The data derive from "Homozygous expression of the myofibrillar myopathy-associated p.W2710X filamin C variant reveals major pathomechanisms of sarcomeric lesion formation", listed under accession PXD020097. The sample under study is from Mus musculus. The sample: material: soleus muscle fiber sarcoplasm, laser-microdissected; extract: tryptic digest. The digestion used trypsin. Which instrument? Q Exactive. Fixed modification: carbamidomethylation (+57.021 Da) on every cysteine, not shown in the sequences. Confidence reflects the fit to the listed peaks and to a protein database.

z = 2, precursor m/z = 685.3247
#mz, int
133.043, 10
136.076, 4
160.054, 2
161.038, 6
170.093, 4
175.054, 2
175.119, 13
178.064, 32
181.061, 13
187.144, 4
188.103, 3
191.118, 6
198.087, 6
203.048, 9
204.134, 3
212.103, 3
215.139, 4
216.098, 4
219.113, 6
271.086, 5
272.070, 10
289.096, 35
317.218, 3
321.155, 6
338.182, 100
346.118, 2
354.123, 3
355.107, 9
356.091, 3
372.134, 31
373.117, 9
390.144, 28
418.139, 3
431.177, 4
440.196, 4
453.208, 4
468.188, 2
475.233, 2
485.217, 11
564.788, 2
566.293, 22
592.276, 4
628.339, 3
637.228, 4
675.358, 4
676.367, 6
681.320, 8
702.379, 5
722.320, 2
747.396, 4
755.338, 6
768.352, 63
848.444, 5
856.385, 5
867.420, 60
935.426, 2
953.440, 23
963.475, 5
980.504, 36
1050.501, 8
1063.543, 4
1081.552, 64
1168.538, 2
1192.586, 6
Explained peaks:
133.043: a1+
136.076: imm(Y)
175.119: y1+
187.144: int(TL-CO)
215.139: int(TL)
271.086: b2-H2O+
272.070: b2-NH3+
289.096: b2+
321.155: y2-NH3+
338.182: y2+
372.134: b3-H2O+
373.117: b3-NH3+
390.144: b3+
431.177: int(SDID)
453.208: y3+
485.217: b4-H2O+
566.293: y4+
681.320: y5+
768.352: y6+
867.420: y7+
963.475: y8-NH3+
980.504: y8+
1063.543: y9-H2O+
1081.552: y9+
1192.586: y10-NH3+
Possible identities: {"CQTLVSDIDYR": 0.99}
Theoretical neutral mass: 1368.6344 Da; Mass error: +0.4 ppm; Bond coverage: 9 of 10; Protein: Nebulin (Neb, A0A571BF58); Location: 4796-4806; Measured neutral mass: 1368.635 Da